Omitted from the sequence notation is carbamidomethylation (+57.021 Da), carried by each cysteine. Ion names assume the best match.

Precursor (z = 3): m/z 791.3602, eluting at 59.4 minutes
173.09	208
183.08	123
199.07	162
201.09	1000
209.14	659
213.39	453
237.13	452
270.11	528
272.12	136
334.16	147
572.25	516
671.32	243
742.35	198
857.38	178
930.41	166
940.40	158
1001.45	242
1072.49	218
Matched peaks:
- 173.09: internal TA
- 201.09: y2-H2O+
- 209.14: a2+
- 237.13: b2+
- 272.12: y3-H2O+
- 334.16: b3-H2O+
- 572.25: b5+
- 671.32: b6+
- 742.35: b7+
- 857.38: b8+
- 930.41: y8+
- 940.40: b9-H2O+
- 1001.45: y9+
- 1072.49: y10+
Assignment: HVDGYVADTAAAEAAERPEEAEA
Probability correct: 90%
Close rivals: none
Formula: C99H150N28O40; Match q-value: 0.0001; Neutral mass: 2371.059 Da; Order not fixed by the main ion series: H1-V2, D3-Y5, T9-E13, E16-A23

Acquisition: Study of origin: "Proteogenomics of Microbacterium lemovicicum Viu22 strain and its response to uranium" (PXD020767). The sample is from Microbacterium sp. LEw-1055. The digest was prepared with trypsin. What were the spectra measured on? Q Exactive HF.